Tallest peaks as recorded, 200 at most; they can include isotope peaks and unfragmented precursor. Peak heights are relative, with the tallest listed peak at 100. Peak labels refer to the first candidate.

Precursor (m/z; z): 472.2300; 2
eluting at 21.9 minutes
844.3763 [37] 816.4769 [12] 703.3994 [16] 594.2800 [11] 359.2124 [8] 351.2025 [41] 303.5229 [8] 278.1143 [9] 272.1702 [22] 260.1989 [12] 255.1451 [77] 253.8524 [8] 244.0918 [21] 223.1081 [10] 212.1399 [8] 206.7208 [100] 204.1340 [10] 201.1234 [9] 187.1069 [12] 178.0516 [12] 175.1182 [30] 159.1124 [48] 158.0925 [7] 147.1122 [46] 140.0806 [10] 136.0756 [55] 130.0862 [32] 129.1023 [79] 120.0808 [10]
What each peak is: 147.1122 -> y1 +K, 204.1340 -> y2 +G, 351.2025 -> y3 +F, 594.2800 -> y5 +NE, 844.3763 -> y7 +SY, 187.1069 -> b2 +VS, 129.1023 -> y1-H2O, 130.0862 -> y1-NH3, 159.1124 -> a2, 120.0808 -> immonium F, 136.0756 -> immonium Y
Proposed peptide: VSYNEFGK (99%)
Molecular formula: C43H62N10O14
Precursor error: +0.8 ppm
Backbone bonds with an ion: 6 of 7
Protein's organism: Pyrococcus furiosus
Measured neutral mass: 942.445 Da
Residues whose order the peaks leave open: N4-E5

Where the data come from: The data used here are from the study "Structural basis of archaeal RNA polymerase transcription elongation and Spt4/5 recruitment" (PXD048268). The sample was sourced from Pyrococcus furiosus. Recorded for this sample: material: His-tag affinity eluate from cell lysate; genotype: His-tagged rpoD (RNA polymerase subunit D); treatment: pulldown bait: His-tagged RNA polymerase; time: 12 hours growth; medium: half-strength SME with yeast extract, peptone, pyruvate; setting: 95 °C, anaerobic. Cleavage enzyme: trypsin. The instrument in this experiment was Q Exactive HF.